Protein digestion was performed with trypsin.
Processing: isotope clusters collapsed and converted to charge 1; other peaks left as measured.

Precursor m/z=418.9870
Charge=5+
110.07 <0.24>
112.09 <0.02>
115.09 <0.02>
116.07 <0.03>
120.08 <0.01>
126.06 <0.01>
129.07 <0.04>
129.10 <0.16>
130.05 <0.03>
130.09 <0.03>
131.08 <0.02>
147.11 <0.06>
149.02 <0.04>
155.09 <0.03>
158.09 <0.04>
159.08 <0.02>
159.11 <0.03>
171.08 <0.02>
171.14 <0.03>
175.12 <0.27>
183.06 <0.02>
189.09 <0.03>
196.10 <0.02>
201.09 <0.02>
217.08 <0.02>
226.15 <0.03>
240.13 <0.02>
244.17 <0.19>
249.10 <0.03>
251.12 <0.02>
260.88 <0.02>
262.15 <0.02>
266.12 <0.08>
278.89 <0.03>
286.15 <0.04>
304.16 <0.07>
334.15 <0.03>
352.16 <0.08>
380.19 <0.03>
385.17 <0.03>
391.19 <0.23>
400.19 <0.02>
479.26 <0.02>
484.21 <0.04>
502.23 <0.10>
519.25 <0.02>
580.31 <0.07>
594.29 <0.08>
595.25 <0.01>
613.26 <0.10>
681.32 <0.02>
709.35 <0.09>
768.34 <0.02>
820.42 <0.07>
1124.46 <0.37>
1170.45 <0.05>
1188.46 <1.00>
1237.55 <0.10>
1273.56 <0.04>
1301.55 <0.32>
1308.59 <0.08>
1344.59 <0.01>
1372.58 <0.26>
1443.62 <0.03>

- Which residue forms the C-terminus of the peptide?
  R = arginine.

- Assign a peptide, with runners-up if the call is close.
  1. HQHM(ox)HDRDDLAAEQSER (confidence 99%)

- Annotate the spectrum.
  110.07 H immonium, 112.09 R-NH3 immonium, 158.09 y1-NH3, 175.12 y1, 189.09 internal SE-CO, 196.10 y3^2, 201.09 internal AE, 217.08 internal SE, 249.10 b2-NH3, 251.12 y4-H2O^2, 266.12 b2, 286.15 y2-H2O, 304.16 y2, 385.17 b3-H2O, 391.19 y3, 502.23 y4-NH3, 519.25 y4, 1124.46 b9-CH4SO, 1170.45 b9-H2O, 1188.46 b9, 1237.55 b10-CH4SO, 1273.56 a10, 1301.55 b10, 1308.59 b11-CH4SO, 1344.59 a11, 1372.58 b11, 1443.62 b12

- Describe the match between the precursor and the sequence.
  The calculated m/z comes out at 418.9870, for an error of +0.1 ppm.

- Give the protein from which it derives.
  FACT complex subunit (LOC118267073, A0A9R0E4E5, Spodoptera frugiperda), residues 760 to 776 (shared; other genes: 2).

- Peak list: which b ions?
  b2, b9, b10, b11 and b12.

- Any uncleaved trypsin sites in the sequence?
  1 altogether: after R7.